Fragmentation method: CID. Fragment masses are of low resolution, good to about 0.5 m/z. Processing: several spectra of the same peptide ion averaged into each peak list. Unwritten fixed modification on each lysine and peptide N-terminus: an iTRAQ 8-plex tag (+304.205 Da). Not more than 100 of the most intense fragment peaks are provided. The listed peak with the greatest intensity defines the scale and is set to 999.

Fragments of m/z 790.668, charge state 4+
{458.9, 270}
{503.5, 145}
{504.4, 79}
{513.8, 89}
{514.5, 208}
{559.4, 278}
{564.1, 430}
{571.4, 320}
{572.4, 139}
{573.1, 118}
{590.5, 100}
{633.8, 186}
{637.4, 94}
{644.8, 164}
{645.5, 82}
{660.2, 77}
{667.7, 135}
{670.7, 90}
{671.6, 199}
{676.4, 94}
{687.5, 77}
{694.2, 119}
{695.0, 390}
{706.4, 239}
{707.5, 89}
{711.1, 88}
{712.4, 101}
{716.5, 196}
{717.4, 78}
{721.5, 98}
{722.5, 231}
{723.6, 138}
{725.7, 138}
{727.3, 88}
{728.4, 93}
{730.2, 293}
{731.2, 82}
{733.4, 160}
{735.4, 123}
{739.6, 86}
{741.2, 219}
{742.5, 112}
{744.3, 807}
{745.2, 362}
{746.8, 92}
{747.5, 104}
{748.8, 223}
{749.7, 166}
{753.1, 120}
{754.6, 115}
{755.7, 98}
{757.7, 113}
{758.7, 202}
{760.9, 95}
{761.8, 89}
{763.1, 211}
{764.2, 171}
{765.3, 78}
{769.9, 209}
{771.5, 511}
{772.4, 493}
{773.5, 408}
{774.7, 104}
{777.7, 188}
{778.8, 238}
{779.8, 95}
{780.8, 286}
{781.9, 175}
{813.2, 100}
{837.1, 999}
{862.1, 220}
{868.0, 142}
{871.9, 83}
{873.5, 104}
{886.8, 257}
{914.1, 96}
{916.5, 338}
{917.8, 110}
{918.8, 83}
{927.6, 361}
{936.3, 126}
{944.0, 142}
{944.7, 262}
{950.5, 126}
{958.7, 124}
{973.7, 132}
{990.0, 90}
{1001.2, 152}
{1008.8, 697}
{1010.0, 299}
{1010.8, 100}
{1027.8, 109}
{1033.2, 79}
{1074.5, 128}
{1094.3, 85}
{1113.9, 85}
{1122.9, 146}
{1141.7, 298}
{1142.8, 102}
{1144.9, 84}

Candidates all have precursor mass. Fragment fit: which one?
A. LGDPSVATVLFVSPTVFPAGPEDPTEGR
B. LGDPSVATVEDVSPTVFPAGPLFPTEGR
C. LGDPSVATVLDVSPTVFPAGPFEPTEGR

B, sequence LGDPSVATVEDVSPTVFPAGPLFPTEGR.

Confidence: 99%
Identified fragments: {"837.1": "y16++", "1008.8": "y19++", "927.6": "b16-H2O++", "916.5": "y8", "571.4": "y11++", "1141.7": "y11", "559.4": "y5", "706.4": "y6", "1122.9": "b20++", "873.5": "b6", "1142.8": "y11 isotope", "590.5": "b3", "707.5": "y6 isotope", "1094.3": "b19++", "687.5": "b4"}